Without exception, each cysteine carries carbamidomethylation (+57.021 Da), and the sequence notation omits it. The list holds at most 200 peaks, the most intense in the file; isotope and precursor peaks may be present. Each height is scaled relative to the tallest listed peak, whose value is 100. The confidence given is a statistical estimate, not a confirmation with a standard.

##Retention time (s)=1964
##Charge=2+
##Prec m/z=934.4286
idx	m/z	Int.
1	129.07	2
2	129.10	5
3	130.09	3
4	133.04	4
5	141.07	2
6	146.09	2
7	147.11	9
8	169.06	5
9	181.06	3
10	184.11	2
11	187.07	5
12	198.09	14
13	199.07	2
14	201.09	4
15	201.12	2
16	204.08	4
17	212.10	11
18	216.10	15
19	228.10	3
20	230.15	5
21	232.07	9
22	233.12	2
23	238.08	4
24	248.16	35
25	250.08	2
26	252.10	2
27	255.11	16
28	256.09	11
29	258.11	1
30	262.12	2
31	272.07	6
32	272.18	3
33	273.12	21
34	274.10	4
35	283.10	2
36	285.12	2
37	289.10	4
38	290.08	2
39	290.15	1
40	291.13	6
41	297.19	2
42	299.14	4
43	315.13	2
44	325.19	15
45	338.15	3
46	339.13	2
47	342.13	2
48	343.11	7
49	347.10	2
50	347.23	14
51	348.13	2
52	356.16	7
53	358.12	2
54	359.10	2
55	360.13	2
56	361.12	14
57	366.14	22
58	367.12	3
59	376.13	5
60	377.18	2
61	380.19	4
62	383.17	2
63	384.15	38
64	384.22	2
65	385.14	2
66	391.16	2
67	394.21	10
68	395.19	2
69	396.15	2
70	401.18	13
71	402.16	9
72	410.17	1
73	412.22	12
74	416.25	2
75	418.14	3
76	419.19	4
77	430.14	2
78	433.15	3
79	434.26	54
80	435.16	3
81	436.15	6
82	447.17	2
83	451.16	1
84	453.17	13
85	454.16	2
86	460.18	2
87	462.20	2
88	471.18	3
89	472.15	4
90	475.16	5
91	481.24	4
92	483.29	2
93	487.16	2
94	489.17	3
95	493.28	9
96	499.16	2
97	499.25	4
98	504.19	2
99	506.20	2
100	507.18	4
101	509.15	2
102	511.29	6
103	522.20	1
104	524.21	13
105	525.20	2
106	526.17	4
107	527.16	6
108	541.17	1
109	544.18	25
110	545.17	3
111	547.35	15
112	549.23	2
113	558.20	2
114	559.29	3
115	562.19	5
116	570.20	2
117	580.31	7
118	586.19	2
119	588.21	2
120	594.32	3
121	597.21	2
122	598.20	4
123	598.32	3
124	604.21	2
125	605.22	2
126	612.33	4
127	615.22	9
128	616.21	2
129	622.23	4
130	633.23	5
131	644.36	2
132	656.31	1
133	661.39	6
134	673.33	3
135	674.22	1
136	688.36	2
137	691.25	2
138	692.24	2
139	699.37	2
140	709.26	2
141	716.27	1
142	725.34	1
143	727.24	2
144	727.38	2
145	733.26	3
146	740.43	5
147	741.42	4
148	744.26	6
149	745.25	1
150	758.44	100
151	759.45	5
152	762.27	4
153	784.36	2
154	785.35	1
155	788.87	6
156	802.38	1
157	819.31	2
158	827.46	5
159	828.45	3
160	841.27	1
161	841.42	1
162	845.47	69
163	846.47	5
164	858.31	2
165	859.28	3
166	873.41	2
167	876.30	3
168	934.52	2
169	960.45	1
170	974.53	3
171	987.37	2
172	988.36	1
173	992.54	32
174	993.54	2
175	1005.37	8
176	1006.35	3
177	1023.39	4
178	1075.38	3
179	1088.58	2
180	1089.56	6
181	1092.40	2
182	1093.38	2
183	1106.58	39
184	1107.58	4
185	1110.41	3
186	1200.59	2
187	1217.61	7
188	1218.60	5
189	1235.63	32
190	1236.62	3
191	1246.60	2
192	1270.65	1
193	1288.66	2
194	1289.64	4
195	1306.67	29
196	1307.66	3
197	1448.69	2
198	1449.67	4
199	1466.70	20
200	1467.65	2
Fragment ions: y1-H2O = 129.10, y1-NH3 = 130.09, immonium C(cam) = 133.04, y1 = 147.11, b2-H2O = 169.06, internal PN-CO = 184.11, b2 = 187.07, internal SQ-H2O = 198.09, internal AE = 201.09, internal LS = 201.12, internal CA-CO = 204.08, internal PN = 212.10, internal SQ = 216.10, y2-H2O = 230.15, internal CA = 232.07, y2 = 248.16, internal GSQ-H2O = 255.11, b3-H2O = 256.09, internal NF = 262.12, internal GSQ = 273.12, b3 = 274.10, internal QC = 289.10, internal SPN = 299.14, internal AEN = 315.13, internal PNL = 325.19, internal CAE-H2O = 343.11, y3 = 347.23, internal SQC-H2O = 358.12, internal QCA = 360.13, internal CAE = 361.12, internal SQC = 376.13, b4-H2O = 384.15, internal ENF = 391.16, b4 = 402.16, internal SPNL = 412.22, y4-H2O = 416.25, internal GSQC = 433.15, y4 = 434.26, internal SQCA = 447.17, internal AENF = 462.20, internal CAEN = 475.16, internal QCAE = 489.17, internal PNLSV = 511.29, b5-H2O = 544.18, b5-NH3 = 545.17, y5 = 547.35, b5 = 562.19, internal PNLSVT = 612.33, b6-H2O = 615.22, b6-NH3 = 616.21, b6 = 633.23, y6-NH3 = 644.36, y6 = 661.39, y13-NH3 2+ = 725.34, y7-H2O = 740.43, y7-NH3 = 741.42, b7-H2O = 744.26, b7-NH3 = 745.25, y7 = 758.44, y7 iso1 = 759.45, b7 = 762.27, y14-H2O 2+ = 788.87, y8-H2O = 827.46, y8-NH3 = 828.45, y8 = 845.47, y8 iso1 = 846.47, b8-H2O = 858.31, y9-H2O = 974.53, y9 = 992.54, y9 iso1 = 993.54, b9-H2O = 1005.37, b9-NH3 = 1006.35, b9 = 1023.39, y10-H2O = 1088.58, y10-NH3 = 1089.56, b10-H2O = 1092.40, b10-NH3 = 1093.38, y10 = 1106.58, y10 iso1 = 1107.58, b10 = 1110.41, y11-H2O = 1217.61, y11 = 1235.63, y11 iso1 = 1236.62, y12-H2O = 1288.66, y12-NH3 = 1289.64, y12 = 1306.67, y12 iso1 = 1307.66, y13-H2O = 1448.69, y13-NH3 = 1449.67, y13 = 1466.70
Peptide: EGSQCAENFSPNLSVTK (prob. 99%)
PTMs: only the fixed ones; Molecular formula: C77H122N22O30S; Monoisotopic mass: 1866.8418 Da; Bonds covered: 15 of 16; Neutral mass: 1866.843 Da; Stretches of unproven order: E1-G2

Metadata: Recorded for this sample: run type: standard. The fragmentation method was HCD. The peptides are synthetic standards.